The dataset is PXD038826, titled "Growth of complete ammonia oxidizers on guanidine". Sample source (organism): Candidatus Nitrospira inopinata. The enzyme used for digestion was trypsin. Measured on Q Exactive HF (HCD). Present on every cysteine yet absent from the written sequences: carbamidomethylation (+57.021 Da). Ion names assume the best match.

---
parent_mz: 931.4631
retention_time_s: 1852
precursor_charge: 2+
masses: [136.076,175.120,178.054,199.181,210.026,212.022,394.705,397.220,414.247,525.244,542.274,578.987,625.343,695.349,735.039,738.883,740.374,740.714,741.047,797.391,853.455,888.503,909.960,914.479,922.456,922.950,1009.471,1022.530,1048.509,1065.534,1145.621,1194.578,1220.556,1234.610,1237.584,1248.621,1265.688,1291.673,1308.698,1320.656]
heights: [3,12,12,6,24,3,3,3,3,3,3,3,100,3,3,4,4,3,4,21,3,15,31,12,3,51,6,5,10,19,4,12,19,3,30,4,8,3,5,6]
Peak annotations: y(1) +R = 175.120; y(4) +PAA = 414.247; y(6) +PN = 625.343; y(7) +D = 740.374; y(8) +G = 797.391; b(9) = 1065.534; b(11) +GD = 1237.584; y(4)-NH3 = 397.220; b(4)-H2O = 525.244; b(9)-NH3 = 1048.509; b(11)-NH3 = 1220.556; precursor-H2O^2+ = 922.456; precursor-NH3^2+ = 922.950
Ranked matches: {"VNE[+43.9898]RPTLPNGDPNPAAR": 0.35, "none of these": 0.65}
Neutral mass: 1860.912 Da